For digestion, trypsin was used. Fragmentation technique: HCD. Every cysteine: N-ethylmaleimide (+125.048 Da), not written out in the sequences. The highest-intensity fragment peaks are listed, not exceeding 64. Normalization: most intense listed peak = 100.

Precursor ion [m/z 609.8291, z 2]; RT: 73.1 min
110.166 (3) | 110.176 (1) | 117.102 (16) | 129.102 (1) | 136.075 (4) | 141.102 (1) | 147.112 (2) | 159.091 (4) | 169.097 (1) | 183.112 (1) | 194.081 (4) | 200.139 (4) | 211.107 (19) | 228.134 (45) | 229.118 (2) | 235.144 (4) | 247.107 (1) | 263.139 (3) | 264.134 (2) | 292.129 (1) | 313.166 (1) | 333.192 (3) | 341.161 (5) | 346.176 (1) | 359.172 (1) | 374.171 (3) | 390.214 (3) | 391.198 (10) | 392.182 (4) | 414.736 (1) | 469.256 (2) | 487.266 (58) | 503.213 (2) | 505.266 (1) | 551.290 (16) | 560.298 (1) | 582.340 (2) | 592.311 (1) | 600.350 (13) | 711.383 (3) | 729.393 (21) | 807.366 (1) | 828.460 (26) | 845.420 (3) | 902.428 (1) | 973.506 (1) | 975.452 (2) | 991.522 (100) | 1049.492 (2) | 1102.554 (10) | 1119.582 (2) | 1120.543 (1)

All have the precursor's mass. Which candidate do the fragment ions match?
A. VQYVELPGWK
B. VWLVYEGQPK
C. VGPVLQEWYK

Option: A; peptide: VQYVELPGWK. Matches among the b and y ions: 13 for A, 3 for B and 3 for C.

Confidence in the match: almost certain
Annotated peaks:
129.102 → y1-18
136.075 → imm. Y
147.112 → y1
159.091 → imm. W
200.139 → a2
211.107 → b2-17
228.134 → b2
229.118 → VE internal
235.144 → YV-28 internal
263.139 → YV internal
264.134 → QY-28 internal
292.129 → QY internal
333.192 → y2
341.161 → PGW internal
374.171 → b3-17
390.214 → y3
391.198 → b3
392.182 → YVE internal
414.736 → y7(2+)
469.256 → y4-18
487.266 → y4
505.266 → YVEL internal
551.290 → y9-18(2+)
560.298 → y9(2+)
600.350 → y5
711.383 → y6-18
729.393 → y6
828.460 → y7
973.506 → y8-18
991.522 → y8
1102.554 → y9-17
1119.582 → y9